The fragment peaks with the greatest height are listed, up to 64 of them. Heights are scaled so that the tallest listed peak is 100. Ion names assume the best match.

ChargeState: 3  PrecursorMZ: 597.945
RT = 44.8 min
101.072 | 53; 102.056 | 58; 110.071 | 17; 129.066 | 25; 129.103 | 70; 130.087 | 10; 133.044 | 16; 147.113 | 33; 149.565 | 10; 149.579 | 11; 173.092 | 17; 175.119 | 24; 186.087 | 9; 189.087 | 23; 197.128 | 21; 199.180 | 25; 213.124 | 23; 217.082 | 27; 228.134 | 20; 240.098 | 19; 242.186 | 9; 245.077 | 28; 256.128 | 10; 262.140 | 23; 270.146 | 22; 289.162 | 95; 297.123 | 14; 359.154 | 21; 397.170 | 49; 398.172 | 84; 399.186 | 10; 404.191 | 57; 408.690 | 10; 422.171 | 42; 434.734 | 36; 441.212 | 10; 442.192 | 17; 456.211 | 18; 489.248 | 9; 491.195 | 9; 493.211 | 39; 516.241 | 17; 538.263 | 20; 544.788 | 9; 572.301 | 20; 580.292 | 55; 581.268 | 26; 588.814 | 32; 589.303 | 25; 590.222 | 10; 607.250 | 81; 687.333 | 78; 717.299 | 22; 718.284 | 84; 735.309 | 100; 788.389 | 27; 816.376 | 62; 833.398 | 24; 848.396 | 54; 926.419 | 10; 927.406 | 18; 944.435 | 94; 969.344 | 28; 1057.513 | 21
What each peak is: 147.113 [y1], 262.140 [y2], 422.171 [y3], 493.211 [y4], 607.250 [y5], 735.309 [y6], 848.396 [y7], 242.186 [b2], 572.301 [b6], 687.333 [b7], 816.376 [b8], 408.690 [b8 2+], 944.435 [b9], 1057.513 [b10], 129.103 [y1-H2O], 130.087 [y1-NH3], 590.222 [y5-NH3], 717.299 [y6-H2O], 718.284 [y6-NH3], 359.154 [y6-H2O 2+], 926.419 [b9-H2O], 927.406 [b9-NH3], 186.087 [NA internal], 189.087 [SE-CO internal], 217.082 [SE internal], 228.134 [LGG internal], 245.077 [ED internal], 101.072 [Imm-Q], 102.056 [Imm-E], 133.044 [Imm-C(cam)]
Sequence: KLGGSEDEQIQNAC(+57.02)DK 99%
Share of listed intensity explained: 56%
Bond coverage: 11 of 15
Order not shown by the fragments: K1-L2, G3-E6

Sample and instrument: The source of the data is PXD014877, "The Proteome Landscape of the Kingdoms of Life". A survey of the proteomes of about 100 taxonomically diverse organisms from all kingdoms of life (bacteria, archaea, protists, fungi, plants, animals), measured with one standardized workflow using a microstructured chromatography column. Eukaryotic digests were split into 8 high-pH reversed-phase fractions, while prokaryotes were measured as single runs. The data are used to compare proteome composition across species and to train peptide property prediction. Experimental condition: organism: Gallus gallus; fraction: high-pH fraction 7. Proteolysis was carried out with trypsin. The mass spectrometer used was Q Exactive, with HCD as the fragmentation method.